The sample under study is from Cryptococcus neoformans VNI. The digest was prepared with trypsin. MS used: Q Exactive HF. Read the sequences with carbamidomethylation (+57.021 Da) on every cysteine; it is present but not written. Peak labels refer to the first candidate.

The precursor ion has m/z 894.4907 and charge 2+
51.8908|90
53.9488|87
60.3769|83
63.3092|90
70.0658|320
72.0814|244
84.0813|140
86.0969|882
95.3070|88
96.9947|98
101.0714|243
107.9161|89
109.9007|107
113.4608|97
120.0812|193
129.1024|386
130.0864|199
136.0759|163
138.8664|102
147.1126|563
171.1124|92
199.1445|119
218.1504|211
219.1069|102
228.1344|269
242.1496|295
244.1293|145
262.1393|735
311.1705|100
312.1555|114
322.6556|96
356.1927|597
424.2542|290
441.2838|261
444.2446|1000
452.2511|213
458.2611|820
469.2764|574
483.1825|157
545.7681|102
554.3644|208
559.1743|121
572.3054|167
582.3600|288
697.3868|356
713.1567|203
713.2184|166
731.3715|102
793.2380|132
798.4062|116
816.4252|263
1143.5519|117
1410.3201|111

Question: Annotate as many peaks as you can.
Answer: 147.1126 is y1 +K, 262.1393 is y2 +D, 458.2611 is y4 +PV, 572.3054 is y5 +N, 816.4252 is y7 +PF, 228.1344 is b3 +GGI, 356.1927 is b4 +Q, 469.2764 is b5 +L, 582.3600 is b6 +L, 697.3868 is b7 +D, 129.1024 is y1-H2O, 130.0864 is y1-NH3, 244.1293 is y2-H2O, 798.4062 is y7-H2O, 452.2511 is b5-NH3, 441.2838 is a5, 554.3644 is a6, 171.1124 is int. GI, 242.1496 is int. IQ, 311.1705 is int. NPV, 312.1555 is int. PVD, 70.0658 is immonium P, 72.0814 is immonium V, 84.0813 is immonium K-NH3, 86.0969 is immonium L/I, 101.0714 is immonium Q, 120.0812 is immonium F

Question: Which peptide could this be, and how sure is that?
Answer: GGIQLLDFKPFNPVDK
Match confidence: very strong

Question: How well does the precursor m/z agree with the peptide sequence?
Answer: With a calculated m/z of 894.4882, the error comes to +2.8 ppm.